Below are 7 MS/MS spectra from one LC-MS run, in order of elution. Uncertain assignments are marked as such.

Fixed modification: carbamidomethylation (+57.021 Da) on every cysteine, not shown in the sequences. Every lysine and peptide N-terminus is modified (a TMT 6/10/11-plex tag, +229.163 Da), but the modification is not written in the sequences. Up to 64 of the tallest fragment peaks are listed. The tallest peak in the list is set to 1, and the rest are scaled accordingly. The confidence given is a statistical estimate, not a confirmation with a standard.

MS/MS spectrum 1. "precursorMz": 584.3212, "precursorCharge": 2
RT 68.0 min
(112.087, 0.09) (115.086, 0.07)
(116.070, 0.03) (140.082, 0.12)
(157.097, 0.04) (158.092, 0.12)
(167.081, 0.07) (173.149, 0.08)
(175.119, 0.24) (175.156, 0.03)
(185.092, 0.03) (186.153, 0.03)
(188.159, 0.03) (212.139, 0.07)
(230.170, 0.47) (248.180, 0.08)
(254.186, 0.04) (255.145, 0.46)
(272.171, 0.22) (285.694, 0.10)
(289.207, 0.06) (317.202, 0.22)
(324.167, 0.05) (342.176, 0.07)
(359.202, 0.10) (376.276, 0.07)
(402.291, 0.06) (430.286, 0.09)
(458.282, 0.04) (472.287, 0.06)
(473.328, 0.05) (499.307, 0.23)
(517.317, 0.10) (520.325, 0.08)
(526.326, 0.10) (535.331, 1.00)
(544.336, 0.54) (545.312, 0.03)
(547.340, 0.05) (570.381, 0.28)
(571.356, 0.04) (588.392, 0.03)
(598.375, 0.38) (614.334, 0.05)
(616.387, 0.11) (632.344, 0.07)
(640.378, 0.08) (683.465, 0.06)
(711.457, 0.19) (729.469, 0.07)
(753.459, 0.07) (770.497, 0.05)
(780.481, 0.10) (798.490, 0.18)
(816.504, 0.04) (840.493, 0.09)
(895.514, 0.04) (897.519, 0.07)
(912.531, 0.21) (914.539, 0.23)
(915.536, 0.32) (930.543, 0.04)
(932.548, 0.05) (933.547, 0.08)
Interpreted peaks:
- 112.087: imm(R-NH3)
- 157.097: int(SP-CO)
- 158.092: y1-NH3
- 167.081: int(SP-H2O)
- 175.119: y1
- 185.092: int(SP)
- 230.170: cleaved tag
- 255.145: y2-NH3
- 272.171: y2
- 289.207: a1
- 317.202: b1
- 342.176: y3-NH3
- 359.202: y3
- 402.291: a2
- 430.286: b2
- 472.287: y4
- 499.307: b3-H3PO4
- 535.331: precursor-H3PO4^2
- 571.356: y5
- 598.375: b4-H3PO4
- 640.378: y6-H3PO4
- 711.457: b5-H3PO4
- 753.459: y7-H3PO4
- 798.490: b6-H3PO4
Interpretation: SLS[+79.9663]VLSPR (confidence 99%)

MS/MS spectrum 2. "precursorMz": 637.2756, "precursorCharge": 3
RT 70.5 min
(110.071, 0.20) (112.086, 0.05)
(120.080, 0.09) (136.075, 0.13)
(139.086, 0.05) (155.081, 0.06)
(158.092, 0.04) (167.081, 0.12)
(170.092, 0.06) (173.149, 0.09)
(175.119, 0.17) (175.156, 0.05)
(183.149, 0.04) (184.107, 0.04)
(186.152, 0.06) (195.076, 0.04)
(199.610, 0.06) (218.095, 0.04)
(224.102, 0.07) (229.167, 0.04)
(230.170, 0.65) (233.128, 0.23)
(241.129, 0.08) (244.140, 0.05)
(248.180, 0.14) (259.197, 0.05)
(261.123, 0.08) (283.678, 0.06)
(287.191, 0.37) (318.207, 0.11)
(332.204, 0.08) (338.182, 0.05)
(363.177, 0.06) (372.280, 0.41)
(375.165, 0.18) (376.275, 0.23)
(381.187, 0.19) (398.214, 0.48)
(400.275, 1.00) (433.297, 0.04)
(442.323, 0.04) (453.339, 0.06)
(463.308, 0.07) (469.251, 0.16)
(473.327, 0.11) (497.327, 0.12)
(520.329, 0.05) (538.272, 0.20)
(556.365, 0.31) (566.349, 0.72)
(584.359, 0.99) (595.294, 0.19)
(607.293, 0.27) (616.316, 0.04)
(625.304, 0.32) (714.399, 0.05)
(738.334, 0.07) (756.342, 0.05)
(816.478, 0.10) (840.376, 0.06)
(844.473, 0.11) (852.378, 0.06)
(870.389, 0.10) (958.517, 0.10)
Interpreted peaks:
- 112.086: imm(R-NH3)
- 136.075: imm(Y)
- 155.081: int(PG)
- 158.092: y1-NH3
- 175.119: y1
- 199.610: y4-H3PO4^2
- 230.170: cleaved tag
- 233.128: int(PY-CO)
- 244.140: y2-H3PO4
- 259.197: a1
- 261.123: int(PY)
- 287.191: b1
- 372.280: a2
- 375.165: int(PYN)
- 398.214: y4-H3PO4
- 400.275: b2
- 469.251: y5-H3PO4
- 497.327: b3
- 556.365: a4
- 566.349: b4-H2O
- 584.359: b4
- 816.478: a6
- 844.473: b6
- 958.517: b7
Interpretation: GLPSPYNMSS[+79.9663]APGS[+79.9663]R (confidence 60%); else GLPSPYNMS[+79.9663]SAPGS[+79.9663]R (confidence 40%)

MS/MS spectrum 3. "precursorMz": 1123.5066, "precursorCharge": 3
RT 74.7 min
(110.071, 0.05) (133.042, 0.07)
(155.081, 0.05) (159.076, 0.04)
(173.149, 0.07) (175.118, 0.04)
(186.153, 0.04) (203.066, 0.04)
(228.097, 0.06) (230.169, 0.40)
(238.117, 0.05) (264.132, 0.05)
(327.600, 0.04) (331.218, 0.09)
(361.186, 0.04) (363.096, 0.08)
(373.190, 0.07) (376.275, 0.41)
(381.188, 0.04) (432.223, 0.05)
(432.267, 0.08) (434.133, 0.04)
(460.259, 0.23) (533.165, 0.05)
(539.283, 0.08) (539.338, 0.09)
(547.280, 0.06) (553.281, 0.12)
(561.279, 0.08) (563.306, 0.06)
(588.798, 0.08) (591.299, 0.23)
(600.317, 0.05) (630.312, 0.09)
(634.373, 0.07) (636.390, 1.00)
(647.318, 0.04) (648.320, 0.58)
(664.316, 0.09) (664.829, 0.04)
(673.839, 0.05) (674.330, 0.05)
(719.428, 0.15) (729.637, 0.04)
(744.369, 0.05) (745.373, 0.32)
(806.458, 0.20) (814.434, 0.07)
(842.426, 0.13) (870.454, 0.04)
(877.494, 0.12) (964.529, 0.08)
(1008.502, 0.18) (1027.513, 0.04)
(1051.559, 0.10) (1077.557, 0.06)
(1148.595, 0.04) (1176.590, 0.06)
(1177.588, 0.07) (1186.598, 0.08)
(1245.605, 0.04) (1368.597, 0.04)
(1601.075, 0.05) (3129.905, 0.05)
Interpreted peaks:
- 133.042: imm(C(cam))
- 155.081: int(GP)
- 159.076: int(AS)
- 203.066: int(SD)
- 230.169: cleaved tag
- 331.218: b1
- 363.096: int(CSD)
- 376.275: y1
- 432.267: a2
- 434.133: int(CSDA)
- 460.259: b2
- 539.338: y2
- 563.306: a3
- 591.299: b3
- 630.312: b4-H2O
- 636.390: y3
- 648.320: b4
- 719.428: y4-CH4SO
- 745.373: b5
- 806.458: y5-CH4SO
- 814.434: a6
- 842.426: b6
- 870.454: y5
- 877.494: y6-CH4SO
- 964.529: y7-CH4SO
- 1008.502: b8-H3PO4
- 1051.559: y8-CH4SO
- 1176.590: b10-H3PO4
- 1177.588: b10-H3PO4 M+1
- 1186.598: y9
Interpretation: TEMGPPPS[+79.9663]PASTCSDASSIASSASM[+15.9949]PYK (confidence 90%)

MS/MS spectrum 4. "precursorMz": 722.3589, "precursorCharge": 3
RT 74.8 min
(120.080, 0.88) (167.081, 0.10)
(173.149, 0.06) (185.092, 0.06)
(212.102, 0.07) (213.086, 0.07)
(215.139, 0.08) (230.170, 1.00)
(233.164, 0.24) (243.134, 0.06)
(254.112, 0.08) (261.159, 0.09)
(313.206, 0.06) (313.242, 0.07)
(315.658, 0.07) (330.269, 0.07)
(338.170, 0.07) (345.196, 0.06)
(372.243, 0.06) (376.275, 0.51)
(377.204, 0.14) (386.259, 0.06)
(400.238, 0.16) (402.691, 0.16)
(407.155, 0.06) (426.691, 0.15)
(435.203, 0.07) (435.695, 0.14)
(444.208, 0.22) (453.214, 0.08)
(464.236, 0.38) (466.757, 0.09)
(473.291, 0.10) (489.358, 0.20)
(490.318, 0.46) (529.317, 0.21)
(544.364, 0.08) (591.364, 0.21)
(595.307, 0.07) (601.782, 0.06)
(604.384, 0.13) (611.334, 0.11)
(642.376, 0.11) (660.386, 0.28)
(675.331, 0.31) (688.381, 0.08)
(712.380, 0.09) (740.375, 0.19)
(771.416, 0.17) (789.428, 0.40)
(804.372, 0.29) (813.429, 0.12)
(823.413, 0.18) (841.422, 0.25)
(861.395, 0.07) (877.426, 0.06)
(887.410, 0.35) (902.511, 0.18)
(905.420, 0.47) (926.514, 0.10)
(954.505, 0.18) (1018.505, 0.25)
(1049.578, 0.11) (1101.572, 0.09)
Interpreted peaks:
- 120.080: imm(F)
- 167.081: int(SP-H2O)
- 185.092: int(SP)
- 212.102: int(PN)
- 215.139: int(TL)
- 230.170: cleaved tag
- 233.164: int(LF-CO)
- 243.134: int(LE)
- 261.159: int(LF)
- 376.275: y1
- 377.204: b1
- 400.238: b2-CH4SO
- 435.203: y5-H2O^2
- 435.695: y5-NH3^2
- 444.208: y5^2
- 464.236: b2
- 473.291: y2-NH3
- 490.318: y2
- 591.364: y3
- 611.334: b4-CH4SO
- 660.386: y4-H3PO4
- 675.331: b4
- 740.375: b5-CH4SO
- 789.428: y5-H3PO4
- 804.372: b5
- 841.422: b6-CH4SO
- 877.426: a6
- 887.410: y5
- 902.511: y6-H3PO4
- 905.420: b6
- 954.505: b7-CH4SO
- 1018.505: b7
- 1049.578: y7-H3PO4
- 1101.572: b8-CH4SO
Interpretation: M[+15.9949]SPNETLFLES[+79.9663]TNK (confidence 95%)

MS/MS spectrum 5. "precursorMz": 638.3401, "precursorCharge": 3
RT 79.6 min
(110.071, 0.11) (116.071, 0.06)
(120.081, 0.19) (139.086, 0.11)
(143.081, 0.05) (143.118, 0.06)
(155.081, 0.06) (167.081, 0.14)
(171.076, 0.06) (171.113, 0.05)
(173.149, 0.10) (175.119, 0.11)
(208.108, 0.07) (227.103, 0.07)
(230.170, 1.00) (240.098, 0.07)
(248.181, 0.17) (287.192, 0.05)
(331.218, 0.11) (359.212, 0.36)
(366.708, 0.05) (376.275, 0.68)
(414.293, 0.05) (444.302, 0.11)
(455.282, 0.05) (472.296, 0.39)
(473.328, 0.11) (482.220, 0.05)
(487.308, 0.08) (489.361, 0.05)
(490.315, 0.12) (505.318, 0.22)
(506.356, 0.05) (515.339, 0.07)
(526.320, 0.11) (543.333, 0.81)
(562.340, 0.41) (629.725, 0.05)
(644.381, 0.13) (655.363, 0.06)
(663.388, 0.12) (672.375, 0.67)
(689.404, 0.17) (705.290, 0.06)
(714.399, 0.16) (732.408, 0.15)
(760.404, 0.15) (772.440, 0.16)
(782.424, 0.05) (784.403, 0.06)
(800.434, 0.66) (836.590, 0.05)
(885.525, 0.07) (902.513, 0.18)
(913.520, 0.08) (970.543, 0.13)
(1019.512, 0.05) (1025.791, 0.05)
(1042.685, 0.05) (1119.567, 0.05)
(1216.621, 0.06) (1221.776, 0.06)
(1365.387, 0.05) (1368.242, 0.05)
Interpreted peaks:
- 143.118: int(LG-CO)
- 171.113: int(LG)
- 230.170: cleaved tag
- 331.218: a1
- 359.212: b1
- 366.708: y5-H3PO4^2
- 376.275: y1
- 444.302: a2
- 472.296: b2
- 487.308: y2-H2O
- 505.318: y2
- 515.339: a3
- 543.333: b3
- 562.340: y3
- 644.381: a4
- 663.388: y4
- 672.375: b4
- 732.408: y5-H3PO4
- 772.440: a5
- 782.424: b5-H2O
- 800.434: b5
- 885.525: a6
- 902.513: y7-H3PO4
- 913.520: b6
- 970.543: b7
Interpretation: ELAEQLGLS[+79.9663]TGEK (confidence 98%)

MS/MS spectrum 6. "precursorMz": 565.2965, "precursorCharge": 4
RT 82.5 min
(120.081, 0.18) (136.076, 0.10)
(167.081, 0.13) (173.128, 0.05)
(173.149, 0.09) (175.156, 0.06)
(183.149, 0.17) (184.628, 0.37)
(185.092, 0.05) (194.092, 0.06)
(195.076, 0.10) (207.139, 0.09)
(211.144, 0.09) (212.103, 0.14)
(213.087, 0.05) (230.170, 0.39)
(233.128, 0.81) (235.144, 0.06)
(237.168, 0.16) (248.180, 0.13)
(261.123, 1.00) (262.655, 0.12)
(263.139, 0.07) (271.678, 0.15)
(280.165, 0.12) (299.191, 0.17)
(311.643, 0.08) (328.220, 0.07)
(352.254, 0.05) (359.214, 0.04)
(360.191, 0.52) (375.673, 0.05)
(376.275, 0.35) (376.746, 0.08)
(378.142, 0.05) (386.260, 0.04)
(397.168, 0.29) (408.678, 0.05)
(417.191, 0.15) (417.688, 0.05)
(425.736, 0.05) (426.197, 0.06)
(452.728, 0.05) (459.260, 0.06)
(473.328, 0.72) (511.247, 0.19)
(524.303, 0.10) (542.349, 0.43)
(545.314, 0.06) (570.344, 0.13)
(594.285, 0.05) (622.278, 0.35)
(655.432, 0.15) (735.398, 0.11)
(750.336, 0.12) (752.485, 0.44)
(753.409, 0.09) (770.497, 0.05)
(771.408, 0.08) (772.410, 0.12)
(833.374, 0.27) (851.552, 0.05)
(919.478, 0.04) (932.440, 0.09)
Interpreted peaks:
- 136.076: imm(Y)
- 230.170: cleaved tag
- 237.168: y2^2
- 271.678: y3-H3PO4^2
- 328.220: y4-H3PO4^2
- 360.191: int(VPY)
- 376.275: y1
- 376.746: y5-H3PO4^2
- 378.142: int(PLS[+79.9663])
- 397.168: b1
- 425.736: y5^2
- 459.260: int(VPYV)
- 473.328: y2
- 524.303: b3-H3PO4
- 542.349: y3-H3PO4
- 594.285: a3
- 622.278: b3
- 655.432: y4-H3PO4
- 735.398: y4-H2O
- 750.336: b4
- 752.485: y5-H3PO4
- 753.409: y4
- 833.374: b5-H2O
- 851.552: y6-H3PO4
- 932.440: b6-H2O
Interpretation: S[+79.9663]PQQTVPYVVPLS[+79.9663]PK (confidence 99%)

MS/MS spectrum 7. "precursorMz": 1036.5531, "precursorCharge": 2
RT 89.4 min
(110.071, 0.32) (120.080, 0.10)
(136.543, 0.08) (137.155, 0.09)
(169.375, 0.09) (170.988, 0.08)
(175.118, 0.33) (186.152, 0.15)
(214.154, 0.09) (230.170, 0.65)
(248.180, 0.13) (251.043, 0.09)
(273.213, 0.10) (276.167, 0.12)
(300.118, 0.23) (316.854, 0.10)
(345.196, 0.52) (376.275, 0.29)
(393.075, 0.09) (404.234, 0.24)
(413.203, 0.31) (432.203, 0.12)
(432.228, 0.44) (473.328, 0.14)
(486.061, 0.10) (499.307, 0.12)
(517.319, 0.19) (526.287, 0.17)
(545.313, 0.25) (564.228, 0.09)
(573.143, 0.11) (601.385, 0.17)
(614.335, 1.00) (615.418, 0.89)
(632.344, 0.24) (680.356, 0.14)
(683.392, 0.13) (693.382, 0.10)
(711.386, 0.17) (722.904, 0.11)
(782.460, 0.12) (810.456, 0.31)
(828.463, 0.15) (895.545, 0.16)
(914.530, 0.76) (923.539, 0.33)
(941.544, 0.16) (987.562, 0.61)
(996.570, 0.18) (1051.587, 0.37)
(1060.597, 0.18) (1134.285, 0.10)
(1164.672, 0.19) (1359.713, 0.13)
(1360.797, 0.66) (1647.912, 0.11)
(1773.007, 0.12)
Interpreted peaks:
- 110.071: imm(H)
- 175.118: y1
- 230.170: cleaved tag
- 276.167: y2
- 300.118: int(PSD)
- 345.196: b1
- 404.234: a2
- 413.203: int(PSDL)
- 432.228: b2
- 517.319: a3
- 526.287: int(PSDLI)
- 545.313: b3
- 614.335: b4-H3PO4
- 615.418: y5
- 680.356: b11-H3PO4^2
- 711.386: b5-H3PO4
- 810.456: b6-H3PO4
- 914.530: y8
- 923.539: b7-H3PO4
- 987.562: precursor-H3PO4^2
- 1051.587: y9
- 1060.597: b8-H3PO4
- 1164.672: y10
- 1359.713: b11-H3PO4
- 1360.797: y12
Interpretation: DSLS[+79.9663]PVLHPSDLILTR (confidence 99%)

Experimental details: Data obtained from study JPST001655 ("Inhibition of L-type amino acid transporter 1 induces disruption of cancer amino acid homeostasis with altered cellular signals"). The analysed material came from Homo sapiens. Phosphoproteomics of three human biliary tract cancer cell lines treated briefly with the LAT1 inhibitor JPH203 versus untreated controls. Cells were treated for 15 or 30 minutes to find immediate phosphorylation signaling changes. Sample details: material: biliary tract cancer cells; strain: KKU-100; time: 15 min; extract: Fe(III)-IMAC phosphopeptide enrichment. Proteolysis was carried out with trypsin. The instrument was Q Exactive.